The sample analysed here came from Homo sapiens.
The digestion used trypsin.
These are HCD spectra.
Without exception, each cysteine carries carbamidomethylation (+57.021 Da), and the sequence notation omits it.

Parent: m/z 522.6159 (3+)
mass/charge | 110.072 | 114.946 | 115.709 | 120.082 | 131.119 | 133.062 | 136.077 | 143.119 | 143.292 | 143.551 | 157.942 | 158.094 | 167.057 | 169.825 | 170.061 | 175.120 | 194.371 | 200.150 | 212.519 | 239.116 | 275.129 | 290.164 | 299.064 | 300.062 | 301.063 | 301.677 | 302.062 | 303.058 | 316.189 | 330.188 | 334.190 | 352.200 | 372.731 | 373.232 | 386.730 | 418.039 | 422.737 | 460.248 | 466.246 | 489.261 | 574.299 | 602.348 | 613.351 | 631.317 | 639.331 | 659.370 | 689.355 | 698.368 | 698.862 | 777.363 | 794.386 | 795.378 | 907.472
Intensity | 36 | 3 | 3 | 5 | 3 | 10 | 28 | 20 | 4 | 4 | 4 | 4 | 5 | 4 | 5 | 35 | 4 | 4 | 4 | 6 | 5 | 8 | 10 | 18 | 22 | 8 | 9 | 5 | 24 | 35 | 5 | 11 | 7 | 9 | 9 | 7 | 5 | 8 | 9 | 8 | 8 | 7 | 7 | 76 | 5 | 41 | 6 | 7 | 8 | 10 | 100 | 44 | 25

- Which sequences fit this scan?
  GLHTLHLYGNGLDR
Confidence in the match: 99%

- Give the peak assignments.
  175.120 y1+ | 574.299 y5+ | 631.317 y6+ | 794.386 y7+ | 907.472 y8+ | 698.368 y12++ | 659.370 b6+ | 330.188 b6++ | 386.730 b7++ | 158.094 y1-NH3+ | 777.363 y7-NH3+ | 689.355 y12-H2O++ | 290.164 b3-H2O+ | 143.119 a2+ | 239.116 int(HT) | 334.190 int(LHT-H2O) | 352.200 int(LHT) | 489.261 int(HTLH) | 110.072 imm(H) | 136.077 imm(Y)

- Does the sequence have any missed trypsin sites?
  No site was missed.